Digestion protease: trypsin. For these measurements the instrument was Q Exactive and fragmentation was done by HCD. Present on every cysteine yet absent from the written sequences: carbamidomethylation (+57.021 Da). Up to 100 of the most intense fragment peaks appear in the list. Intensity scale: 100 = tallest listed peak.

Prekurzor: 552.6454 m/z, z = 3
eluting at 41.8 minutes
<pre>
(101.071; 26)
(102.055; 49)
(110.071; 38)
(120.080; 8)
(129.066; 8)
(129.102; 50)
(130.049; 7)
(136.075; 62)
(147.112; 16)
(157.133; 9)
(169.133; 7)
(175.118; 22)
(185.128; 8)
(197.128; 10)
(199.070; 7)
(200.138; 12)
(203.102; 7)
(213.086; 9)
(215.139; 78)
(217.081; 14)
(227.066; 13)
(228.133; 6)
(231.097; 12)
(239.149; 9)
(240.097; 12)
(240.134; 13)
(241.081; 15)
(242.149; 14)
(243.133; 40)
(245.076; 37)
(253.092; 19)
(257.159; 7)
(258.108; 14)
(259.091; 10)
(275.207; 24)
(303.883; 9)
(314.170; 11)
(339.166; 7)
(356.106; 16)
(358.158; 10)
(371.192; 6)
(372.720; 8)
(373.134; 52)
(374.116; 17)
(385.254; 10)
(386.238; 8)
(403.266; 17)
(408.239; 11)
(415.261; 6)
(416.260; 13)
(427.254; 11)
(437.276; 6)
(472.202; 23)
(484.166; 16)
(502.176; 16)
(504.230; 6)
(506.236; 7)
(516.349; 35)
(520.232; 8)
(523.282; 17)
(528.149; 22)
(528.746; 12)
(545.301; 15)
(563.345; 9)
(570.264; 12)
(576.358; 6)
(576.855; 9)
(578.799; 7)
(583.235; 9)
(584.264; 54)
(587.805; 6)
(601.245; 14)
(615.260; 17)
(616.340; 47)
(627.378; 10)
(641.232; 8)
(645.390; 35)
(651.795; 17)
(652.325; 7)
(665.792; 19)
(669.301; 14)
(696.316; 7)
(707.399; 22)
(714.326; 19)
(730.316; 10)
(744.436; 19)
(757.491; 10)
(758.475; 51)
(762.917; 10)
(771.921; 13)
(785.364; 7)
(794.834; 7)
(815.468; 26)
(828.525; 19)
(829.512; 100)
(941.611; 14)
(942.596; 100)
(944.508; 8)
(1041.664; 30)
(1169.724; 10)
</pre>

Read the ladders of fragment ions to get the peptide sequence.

The 3+ precursor ion, m/z 552.6454, has neutral mass 1654.914 Da.

y series (read from the C-terminus; start 19.018, water plus a proton):
y1 147.112: +128.094 = K
y2 275.207: +128.095 = K
y3 403.266: +128.059 = Q
y4 516.349: +113.083 = L/I
y5 645.390: +129.041 = tentatively E
y6 758.475: +113.085 = L/I
y7 829.512: +71.037 = A
y8 942.596: +113.084 = L/I
y9 1041.664: +99.068 = V
y10 1169.724: +128.060 = Q
Gap from the last y ion to MH+: 486.20 = a gap (residues unknown)

b ladder as read from the N-terminus, with a proton (1.007) as the base:
b2 243.133: +242.126 = maybe E + L/I, or K + N; order not shown
b3 358.158: +115.025 = D
b5 615.260: +257.102 = maybe A + W, or C(+57.02) + P, or E + Q; order not shown
b6 714.326: +99.066 = V

b 358.158 plus y 1169.724 differs from the neutral mass plus two protons by 129.05 = E

Partial sequence: [242.126]DEQVLAL[129.041]LQKK. Read L as L or I.

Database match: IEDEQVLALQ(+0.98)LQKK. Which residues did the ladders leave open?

IE weighs 242.127, for the gap of 242.126.
Q(+0.98) weighs 129.043, for the gap of 129.041.
Total: 1654.914 Da calculated, 1654.914 Da from the precursor.

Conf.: confident
Peak annotations: 147.112 -> y1, 275.207 -> y2, 403.266 -> y3, 516.349 -> y4, 645.390 -> y5, 758.475 -> y6, 829.512 -> y7, 415.261 -> y7^2, 942.596 -> y8, 1041.664 -> y9, 1169.724 -> y10, 707.399 -> y12^2, 771.921 -> y13^2, 243.133 -> b2, 358.158 -> b3, 615.260 -> b5, 714.326 -> b6, 129.102 -> y1-18, 385.254 -> y3-18, 386.238 -> y3-17, 576.855 -> y10-17^2, 762.917 -> y13-18^2, 696.316 -> b6-18, 215.139 -> a2, 314.170 -> int ALQ(+0.98), 356.106 -> int EDE-18, 371.192 -> int Q(+0.98)LQ, 373.134 -> int DEQ, 374.116 -> int EDE, 427.254 -> int LALQ(+0.98), 472.202 -> int DEQV, 502.176 -> int EDEQ, 101.071 -> immonium Q, 102.055 -> immonium E